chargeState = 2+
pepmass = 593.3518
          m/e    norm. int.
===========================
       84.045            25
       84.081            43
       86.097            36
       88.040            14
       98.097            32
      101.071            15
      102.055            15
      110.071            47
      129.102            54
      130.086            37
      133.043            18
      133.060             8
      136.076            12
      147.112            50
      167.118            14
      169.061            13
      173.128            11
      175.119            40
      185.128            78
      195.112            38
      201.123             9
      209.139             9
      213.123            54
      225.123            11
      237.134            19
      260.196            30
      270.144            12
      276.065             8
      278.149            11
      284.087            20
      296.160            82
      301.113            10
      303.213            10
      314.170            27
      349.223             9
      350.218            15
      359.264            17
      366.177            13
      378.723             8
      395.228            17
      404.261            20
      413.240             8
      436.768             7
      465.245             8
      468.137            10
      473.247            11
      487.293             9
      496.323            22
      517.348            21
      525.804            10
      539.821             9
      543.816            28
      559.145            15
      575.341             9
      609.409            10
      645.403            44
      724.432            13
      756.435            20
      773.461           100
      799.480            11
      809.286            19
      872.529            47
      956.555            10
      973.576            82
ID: [Delta:H(2)C(2)]-VSTVQQLTKR, 65%
Observed mass: 1184.689 Da
Fragment annotation:
- 773.461: y6
- 973.576: y8
- 296.160: b3-H2O
- 185.128: a2
- 213.123: b2
- 872.529: y7
- 645.403: y5
- 84.081: Imm-K-NH3
- 175.119: y1
- 195.112: b2-H2O
- 86.097: Imm-L/I
- 98.097: a1
- 314.170: b3
- 84.045: Imm-Q-NH3
- 517.348: y4
- 404.261: y3
- 756.435: y6-NH3
- 395.228: b4-H2O
- 101.071: Imm-Q
- 173.128: int. TV-CO
- 303.213: y2
- 956.555: y8-NH3
- 201.123: int. TV
- 487.293: y8(2+)
- 413.240: b4
- 378.723: y6-NH3(2+)
- 436.768: y7(2+)

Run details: The study's record names Aedes aegypti and Dengue virus. The proteins had been digested by trypsin.